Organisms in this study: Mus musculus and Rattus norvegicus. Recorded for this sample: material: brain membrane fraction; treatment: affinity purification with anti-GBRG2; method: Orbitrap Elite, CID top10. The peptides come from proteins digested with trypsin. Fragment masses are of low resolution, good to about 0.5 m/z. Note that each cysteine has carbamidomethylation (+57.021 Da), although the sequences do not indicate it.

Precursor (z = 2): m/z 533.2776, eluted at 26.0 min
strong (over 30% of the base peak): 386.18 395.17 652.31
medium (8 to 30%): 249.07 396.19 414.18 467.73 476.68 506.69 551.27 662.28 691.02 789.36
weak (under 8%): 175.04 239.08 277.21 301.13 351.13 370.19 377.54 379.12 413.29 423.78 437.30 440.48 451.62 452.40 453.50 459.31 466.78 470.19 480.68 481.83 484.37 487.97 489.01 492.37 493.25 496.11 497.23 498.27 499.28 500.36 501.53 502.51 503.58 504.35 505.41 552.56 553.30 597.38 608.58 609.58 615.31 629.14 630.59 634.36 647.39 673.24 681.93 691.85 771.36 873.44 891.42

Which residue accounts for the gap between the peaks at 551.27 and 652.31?
It works out to 101.04, which fits threonine (T) (residue mass 101.05).

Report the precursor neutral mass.
The neutral mass is 1064.541 Da, from (m/z − 1.00728) × 2.

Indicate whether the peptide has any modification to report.
No.

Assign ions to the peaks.
y1+ = 175.04; a2+ = 249.07; a3+ = 386.18; y6++ = 395.17; b3+ = 414.18; y3+ = 437.30; y7-H2O++ = 467.73; y7++ = 476.68; b4-H2O+ = 497.23; y4+ = 551.27; y5-H2O+ = 634.36; y5+ = 652.31; y6-H2O+ = 771.36; y6+ = 789.36; b7-H2O+ = 873.44; b7+ = 891.42

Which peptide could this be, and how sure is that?
1. LYHTNYVR [95%]

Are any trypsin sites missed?
None present.